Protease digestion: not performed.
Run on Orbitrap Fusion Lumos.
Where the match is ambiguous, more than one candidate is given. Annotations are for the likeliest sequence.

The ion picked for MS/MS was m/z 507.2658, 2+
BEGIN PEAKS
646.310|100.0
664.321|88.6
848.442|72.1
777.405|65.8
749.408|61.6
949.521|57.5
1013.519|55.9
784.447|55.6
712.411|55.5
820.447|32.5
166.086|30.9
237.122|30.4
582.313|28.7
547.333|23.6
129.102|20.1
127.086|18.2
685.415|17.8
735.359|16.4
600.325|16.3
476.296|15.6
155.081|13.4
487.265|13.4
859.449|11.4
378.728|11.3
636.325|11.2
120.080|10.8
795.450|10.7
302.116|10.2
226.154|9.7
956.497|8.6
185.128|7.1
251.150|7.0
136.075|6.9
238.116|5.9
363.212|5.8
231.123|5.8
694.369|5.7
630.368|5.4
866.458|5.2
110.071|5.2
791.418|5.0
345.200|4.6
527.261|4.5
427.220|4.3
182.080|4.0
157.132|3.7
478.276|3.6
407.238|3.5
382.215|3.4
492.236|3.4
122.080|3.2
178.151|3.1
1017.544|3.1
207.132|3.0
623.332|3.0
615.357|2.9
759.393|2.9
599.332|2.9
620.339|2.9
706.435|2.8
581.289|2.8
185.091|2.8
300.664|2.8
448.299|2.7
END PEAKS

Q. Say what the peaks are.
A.
- 110.071: Imm-H
- 120.080: Imm-F
- 127.086: a2
- 155.081: b2
- 157.132: internal IA-CO
- 166.086: y1
- 185.128: internal IA
- 226.154: internal PK
- 237.122: y2
- 238.116: b3-CH4SO
- 251.150: internal HI
- 302.116: b3
- 363.212: internal PKH
- 476.296: internal PKHI
- 487.265: y4
- 527.261: b5
- 547.333: internal PKHIA
- 600.325: b6-CH4SO
- 615.357: y5
- 636.325: a6
- 646.310: b6-H2O
- 664.321: b6
- 712.411: y6
- 749.408: a7
- 759.393: b7-H2O
- 777.405: b7
- 784.447: b8-CH4SO
- 795.450: y7-CH4SO
- 820.447: a8
- 848.442: b8
- 859.449: y7
- 956.497: y8
- 1013.519: parent

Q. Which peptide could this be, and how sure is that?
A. GPM[Oxidation]PKHIAF
Conf.: very high, 99%
Other possibilities: none